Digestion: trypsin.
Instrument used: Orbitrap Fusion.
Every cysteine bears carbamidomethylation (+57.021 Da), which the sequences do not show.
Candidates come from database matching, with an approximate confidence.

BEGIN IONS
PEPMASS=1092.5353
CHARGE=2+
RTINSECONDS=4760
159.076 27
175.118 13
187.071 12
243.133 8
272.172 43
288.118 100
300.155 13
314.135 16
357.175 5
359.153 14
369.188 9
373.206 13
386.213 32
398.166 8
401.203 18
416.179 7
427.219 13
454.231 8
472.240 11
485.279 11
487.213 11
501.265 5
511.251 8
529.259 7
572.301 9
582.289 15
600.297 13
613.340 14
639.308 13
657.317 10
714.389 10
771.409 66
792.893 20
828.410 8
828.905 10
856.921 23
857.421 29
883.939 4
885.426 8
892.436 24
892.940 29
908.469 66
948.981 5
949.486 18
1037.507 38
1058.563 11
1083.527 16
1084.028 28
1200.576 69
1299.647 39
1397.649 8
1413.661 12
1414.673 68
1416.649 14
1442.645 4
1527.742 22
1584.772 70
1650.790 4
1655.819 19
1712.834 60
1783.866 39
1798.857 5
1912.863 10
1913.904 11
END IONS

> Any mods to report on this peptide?
Modifications to report: none.

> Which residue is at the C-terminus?
The residue is arginine (R).

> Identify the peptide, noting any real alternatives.
#1 TGEIAGAGLDVYEHGTQVNPR (0.99)

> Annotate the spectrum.
175.118,y1
272.172,y2
386.213,y3
485.279,y4
613.340,y5
714.389,y6
771.409,y7
908.469,y8
1037.507,y9
1200.576,y10
1299.647,y11
1414.673,y12
1527.742,y13
1584.772,y14
792.893,y14^2
1655.819,y15
828.410,y15^2
1712.834,y16
856.921,y16^2
1783.866,y17
892.436,y17^2
948.981,y18^2
159.076,b2
288.118,b3
401.203,b4
472.240,b5
529.259,b6
600.297,b7
657.317,b8
885.426,b10
1413.661,b14
1798.857,b18
369.188,y3-17
1397.649,y12-17
454.231,b5-18
511.251,b6-18
582.289,b7-18
639.308,b8-18
373.206,a4
501.265,a6
572.301,a7
1083.527,parent-18^2
1084.028,parent-17^2
187.071,int GE
243.133,int EI
300.155,int GEI
357.175,int AGLD
828.905,y15^2 M+1
857.421,y16^2 M+1
892.940,y17^2 M+1

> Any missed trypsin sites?
The peptide contains none.

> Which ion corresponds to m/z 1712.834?
m/z 1712.834, ion y16, the last 16 residues (GAGLDVYEHGTQVNPR), charge 1+.

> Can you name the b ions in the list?
b2, b3, b4, b5, b6, b7, b8, b10, b14 and b18.